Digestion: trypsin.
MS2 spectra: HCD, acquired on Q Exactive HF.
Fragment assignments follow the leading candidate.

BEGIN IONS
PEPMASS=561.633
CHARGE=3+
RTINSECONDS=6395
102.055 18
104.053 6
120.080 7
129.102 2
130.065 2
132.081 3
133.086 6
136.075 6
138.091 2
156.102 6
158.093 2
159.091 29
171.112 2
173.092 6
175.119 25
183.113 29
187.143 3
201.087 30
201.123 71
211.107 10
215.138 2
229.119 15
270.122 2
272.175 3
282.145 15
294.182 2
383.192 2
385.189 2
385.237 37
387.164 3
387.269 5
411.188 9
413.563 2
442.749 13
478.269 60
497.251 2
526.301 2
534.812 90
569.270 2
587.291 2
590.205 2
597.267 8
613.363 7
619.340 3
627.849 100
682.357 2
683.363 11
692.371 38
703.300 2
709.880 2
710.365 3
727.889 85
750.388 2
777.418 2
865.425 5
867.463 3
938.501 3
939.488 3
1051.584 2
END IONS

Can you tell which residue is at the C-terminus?
It is arginine (R).

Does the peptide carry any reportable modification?
Negative.

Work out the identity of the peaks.
175.12 [y1], 442.75 [y7++], 478.27 [y8++], 534.81 [y9++], 627.85 [y10++], 692.37 [y11++], 727.89 [y12++], 777.42 [y13++], 229.12 [b2], 158.09 [y1-NH3], 867.46 [y7-NH3], 938.50 [y8-NH3], 1051.58 [y9-NH3], 526.30 [y9-NH3++], 619.34 [y10-NH3++], 683.36 [y11-H2O++], 211.11 [b2-H2O], 282.15 [b3-H2O], 411.19 [b4-H2O], 597.27 [b5-H2O], 102.06 [a1], 201.12 [a2], 171.11 [int. VA], 173.09 [int. AE-CO], 201.09 [int. AE], 387.16 [int. AEW], 159.09 [imm(W)]

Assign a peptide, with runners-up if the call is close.
EVAEWLAERPEVVR, probability 0.99